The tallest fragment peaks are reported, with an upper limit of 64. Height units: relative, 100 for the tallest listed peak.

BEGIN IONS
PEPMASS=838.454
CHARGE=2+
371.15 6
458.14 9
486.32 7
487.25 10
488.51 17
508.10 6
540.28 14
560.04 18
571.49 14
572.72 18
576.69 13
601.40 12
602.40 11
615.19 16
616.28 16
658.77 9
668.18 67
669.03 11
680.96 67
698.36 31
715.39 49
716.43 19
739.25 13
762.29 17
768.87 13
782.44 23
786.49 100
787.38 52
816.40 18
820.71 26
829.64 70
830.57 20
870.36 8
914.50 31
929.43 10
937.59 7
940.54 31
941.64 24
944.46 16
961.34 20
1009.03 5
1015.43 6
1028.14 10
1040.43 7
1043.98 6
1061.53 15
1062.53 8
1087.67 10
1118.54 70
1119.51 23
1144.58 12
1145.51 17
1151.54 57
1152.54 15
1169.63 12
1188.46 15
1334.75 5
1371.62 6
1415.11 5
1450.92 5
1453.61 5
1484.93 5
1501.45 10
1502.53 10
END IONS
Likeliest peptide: [Delta:H(2)C(2)]-ISDSEGFKANLSLLR - fairly high
PTMs: an acetaldehyde adduct on the N-terminus
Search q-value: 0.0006
From protein: Splicing factor, proline- and glutamine-rich (SFPQ, P23246)
Location: 272-286
Matched peaks: b5-H2O (540.28), y10++ (560.04), y5 (601.40), b6 (615.19), y12-H2O++ (658.77), y12++ (668.18), y6-NH3 (698.36), y6 (715.39), y6 M+1 (716.43), b7 (762.29), y14++ (768.87), y7 (786.49), y7 M+1 (787.38), precursor-H2O++ (829.64), y8 (914.50), b9-NH3 (944.46), b9 (961.34), y9 (1061.53), y9 M+1 (1062.53), y10 (1118.54), y10 M+1 (1119.51), b11 (1188.46), y12 (1334.75), b13-NH3 (1371.62)

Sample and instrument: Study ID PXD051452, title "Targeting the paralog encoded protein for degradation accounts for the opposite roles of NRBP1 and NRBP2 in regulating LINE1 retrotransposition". The sample under study is from Homo sapiens. CHAPS lysis, anti-NRBP1/2 or IgG immunoprecipitation on Protein G Dynabeads, 4–12% Bis-Tris gel, in-gel trypsin digestion; nanoLC C18 on LTQ Orbitrap XL (TOP5) or Orbitrap Elite (TOP25), data-dependent acquisition. The sample: strain: MCF-7; material: cells; extract: immunoprecipitate, in-gel trypsin digest. enzyme=trypsin. Low-resolution MS/MS; allow 0.5 m/z on fragment masses.